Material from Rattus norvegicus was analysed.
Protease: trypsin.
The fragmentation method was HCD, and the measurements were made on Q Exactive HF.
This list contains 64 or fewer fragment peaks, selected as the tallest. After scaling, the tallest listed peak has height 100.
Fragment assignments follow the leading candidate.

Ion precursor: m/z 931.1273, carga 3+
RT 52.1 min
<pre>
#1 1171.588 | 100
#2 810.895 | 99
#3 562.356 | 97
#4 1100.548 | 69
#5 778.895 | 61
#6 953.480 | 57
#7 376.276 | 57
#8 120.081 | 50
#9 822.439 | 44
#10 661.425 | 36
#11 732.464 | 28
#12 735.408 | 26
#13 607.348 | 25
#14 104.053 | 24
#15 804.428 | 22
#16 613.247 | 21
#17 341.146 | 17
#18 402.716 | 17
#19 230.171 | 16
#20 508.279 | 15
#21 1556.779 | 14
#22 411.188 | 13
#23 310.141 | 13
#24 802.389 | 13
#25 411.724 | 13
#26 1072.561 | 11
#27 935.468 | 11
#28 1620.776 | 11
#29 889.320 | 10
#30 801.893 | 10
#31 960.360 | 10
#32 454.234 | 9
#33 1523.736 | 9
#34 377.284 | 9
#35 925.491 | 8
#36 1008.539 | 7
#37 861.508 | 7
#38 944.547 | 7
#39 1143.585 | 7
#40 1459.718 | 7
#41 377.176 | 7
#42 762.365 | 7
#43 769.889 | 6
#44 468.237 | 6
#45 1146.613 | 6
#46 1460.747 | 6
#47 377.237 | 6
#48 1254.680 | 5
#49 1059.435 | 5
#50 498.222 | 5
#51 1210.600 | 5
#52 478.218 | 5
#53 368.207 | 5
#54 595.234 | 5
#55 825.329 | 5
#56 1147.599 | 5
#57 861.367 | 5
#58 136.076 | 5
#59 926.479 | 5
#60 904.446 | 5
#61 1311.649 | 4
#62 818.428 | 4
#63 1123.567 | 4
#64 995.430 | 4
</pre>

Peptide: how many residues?
Residues: 20.

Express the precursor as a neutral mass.
Result 2790.360 Da; calc: (m/z − 1.00728) × 3.

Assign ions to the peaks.
104.053,immonium M
120.081,immonium F
230.171,whole tag
310.141,internal PPD
376.276,y1
377.237,b1
411.188,internal PPDT
498.222,internal PPDTS
508.279,b2
562.356,y2
607.348,b3
613.247,internal PPDTSD
661.425,y3
732.464,y4
735.408,b4
762.365,y11++
778.895,y12-CH4SO++
801.893,y12-H2O++
802.389,y12-H2O++ M+1
804.428,b5-H2O
810.895,y12++
822.439,b5
861.508,y5
925.491,a6
935.468,b6-H2O
944.547,y6-CH4SO
953.480,b6
1008.539,y6
1072.561,a7
1100.548,b7
1123.567,y7
1143.585,a8
1171.588,b8
1210.600,y8
1311.649,y9
1523.736,y11
1556.779,y12-CH4SO
1620.776,y12

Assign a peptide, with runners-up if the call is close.
(tmt)-FMVQSMFAPPDTSDM(ox)EAVWK(tmt)
Confidence: 99%

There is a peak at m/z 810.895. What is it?
m/z 810.895 = y12++; the last 12 residues (PPDTSDMEAVWK), charge 2+.